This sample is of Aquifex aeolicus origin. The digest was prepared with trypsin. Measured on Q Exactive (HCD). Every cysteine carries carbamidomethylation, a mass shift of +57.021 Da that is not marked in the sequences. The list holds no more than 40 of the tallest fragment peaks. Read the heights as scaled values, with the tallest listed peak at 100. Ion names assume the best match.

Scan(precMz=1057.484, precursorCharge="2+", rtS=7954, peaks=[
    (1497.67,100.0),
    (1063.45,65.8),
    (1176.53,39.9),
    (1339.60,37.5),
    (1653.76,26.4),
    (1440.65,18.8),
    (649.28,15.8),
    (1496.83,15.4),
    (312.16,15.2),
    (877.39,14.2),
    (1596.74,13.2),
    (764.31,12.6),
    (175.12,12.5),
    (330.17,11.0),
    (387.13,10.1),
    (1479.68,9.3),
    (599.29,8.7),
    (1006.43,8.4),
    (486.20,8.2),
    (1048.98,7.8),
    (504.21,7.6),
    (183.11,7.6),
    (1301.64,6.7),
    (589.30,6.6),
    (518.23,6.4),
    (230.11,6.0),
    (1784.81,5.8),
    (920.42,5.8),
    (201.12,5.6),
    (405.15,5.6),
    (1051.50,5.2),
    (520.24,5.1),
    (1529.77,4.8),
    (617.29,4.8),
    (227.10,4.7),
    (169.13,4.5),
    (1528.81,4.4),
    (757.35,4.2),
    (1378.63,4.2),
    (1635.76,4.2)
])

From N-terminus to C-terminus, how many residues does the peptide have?
Residues: 19.

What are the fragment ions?
175.12 (y(1) +R) | 520.24 (y(4) +ETD) | 649.28 (y(5) +E) | 764.31 (y(6) +D) | 877.39 (y(7) +L) | 1006.43 (y(8) +E) | 1063.45 (y(9) +G) | 1176.53 (y(10) +L) | 1339.60 (y(11) +Y) | 1440.65 (y(12) +T) | 1497.67 (y(13) +G) | 1596.74 (y(14) +V) | 1653.76 (y(15) +G) | 1784.81 (y(16) +M) | 201.12 (b(2) +LS) | 330.17 (b(3) +E) | 518.23 (b(5) +MG) | 617.29 (b(6) +V) | 1051.50 (b(10)) | 1479.68 (y(13)-H2O) | 1635.76 (y(15)-H2O) | 183.11 (b(2)-H2O) | 312.16 (b(3)-H2O) | 599.29 (b(6)-H2O) | 757.35 (b(8)-H2O) | 920.42 (b(9)-H2O) | 589.30 (a(6)) | 1048.98 (precursor-NH3^2) | 405.15 (internal SEMG)

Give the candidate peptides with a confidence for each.
LSEMGVGTYLGELDEETDR
Confidence: 99%
Other possibilities: nothing close

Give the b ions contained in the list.
b2, b3, b5, b6 and b10.

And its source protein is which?
NADP-dependent oxidoreductase domain-containing protein (aq_323, O66660), residues 11 to 29.

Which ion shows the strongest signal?
The peak at m/z 1497.67 belongs to y(13), i.e. the last 13 residues (GTYLGELDEETDR), charge 1+.